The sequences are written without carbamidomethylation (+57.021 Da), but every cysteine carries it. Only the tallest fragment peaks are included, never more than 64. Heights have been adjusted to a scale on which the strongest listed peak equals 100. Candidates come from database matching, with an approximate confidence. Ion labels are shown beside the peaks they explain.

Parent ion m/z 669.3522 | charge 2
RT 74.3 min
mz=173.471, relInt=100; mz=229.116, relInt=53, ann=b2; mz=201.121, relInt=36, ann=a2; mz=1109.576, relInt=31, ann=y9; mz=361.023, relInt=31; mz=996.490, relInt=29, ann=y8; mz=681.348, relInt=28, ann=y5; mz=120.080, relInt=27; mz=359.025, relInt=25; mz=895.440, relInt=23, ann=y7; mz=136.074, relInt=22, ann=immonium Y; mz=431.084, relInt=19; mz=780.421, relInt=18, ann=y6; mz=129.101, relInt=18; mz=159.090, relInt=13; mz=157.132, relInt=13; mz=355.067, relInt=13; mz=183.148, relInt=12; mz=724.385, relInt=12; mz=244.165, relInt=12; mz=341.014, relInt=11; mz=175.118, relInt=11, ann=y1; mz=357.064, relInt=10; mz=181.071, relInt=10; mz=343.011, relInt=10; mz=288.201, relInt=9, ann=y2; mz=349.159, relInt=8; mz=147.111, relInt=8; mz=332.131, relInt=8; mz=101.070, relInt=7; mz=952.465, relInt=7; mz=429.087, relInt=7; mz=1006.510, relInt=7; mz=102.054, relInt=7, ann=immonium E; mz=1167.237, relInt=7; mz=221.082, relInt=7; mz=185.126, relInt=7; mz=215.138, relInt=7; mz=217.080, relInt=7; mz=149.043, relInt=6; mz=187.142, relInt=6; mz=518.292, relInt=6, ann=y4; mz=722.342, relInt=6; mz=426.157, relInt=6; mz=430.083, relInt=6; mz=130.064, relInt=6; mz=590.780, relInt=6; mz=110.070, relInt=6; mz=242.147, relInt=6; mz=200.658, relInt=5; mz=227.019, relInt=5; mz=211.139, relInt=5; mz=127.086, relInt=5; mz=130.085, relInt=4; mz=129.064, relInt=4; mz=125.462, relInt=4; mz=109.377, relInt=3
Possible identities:
1. VELTDVYTELR, confident
Mods: none
Intensity explained: 35%
Bond coverage: 8 of 10
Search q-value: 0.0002
Neutral mass: 1336.690 Da
Order not fixed by the main ion series: V1-E2, T8-E9

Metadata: Taxonomy: Labeo rohita. Experimental condition: material: intestine tissue; treatment: vehicle (PBS injection); time: 48 hours post infection. Digest: trypsin. The spectra come from Orbitrap Fusion, and fragmentation was by HCD.